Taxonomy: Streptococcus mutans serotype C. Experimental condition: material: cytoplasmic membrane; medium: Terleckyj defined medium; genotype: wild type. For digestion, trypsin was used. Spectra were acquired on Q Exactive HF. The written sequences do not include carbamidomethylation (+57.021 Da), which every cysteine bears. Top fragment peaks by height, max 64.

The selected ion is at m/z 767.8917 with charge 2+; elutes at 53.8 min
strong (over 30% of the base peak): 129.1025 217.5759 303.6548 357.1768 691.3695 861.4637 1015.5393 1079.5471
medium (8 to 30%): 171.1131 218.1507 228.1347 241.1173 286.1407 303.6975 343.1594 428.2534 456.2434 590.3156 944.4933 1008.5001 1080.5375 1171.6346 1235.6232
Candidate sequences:
1. ADIGVAM[+15.9949]GITGTDVAK (confidence 0.99)
Modified residues: oxidation on M7; Theoretical neutral mass: 1533.7709 Da; Error: -1.3 ppm; Intensity explained: 77%; Bond coverage: 8 of 15; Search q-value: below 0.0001; Taxon: Streptococcus mutans; Observed mass: 1533.769 Da; Order taken from the database: A1-I3, G8-I9, G11-V14, A15-K16
Assignments: 861.4637 is y9+, 1079.5471 is y11+, 691.3695 is y7+, 1015.5393 is y11-CH4SO+, 129.1025 is y1-H2O+, 357.1768 is b4+, 456.2434 is b5+, 218.1507 is y2+, 590.3156 is y6+, 1235.6232 is y13+, 1008.5001 is y10+, 1171.6346 is y13-CH4SO+, 428.2534 is a5+, 286.1407 is internal-DIG, 171.1131 is internal-IG, 228.1347 is internal-GVA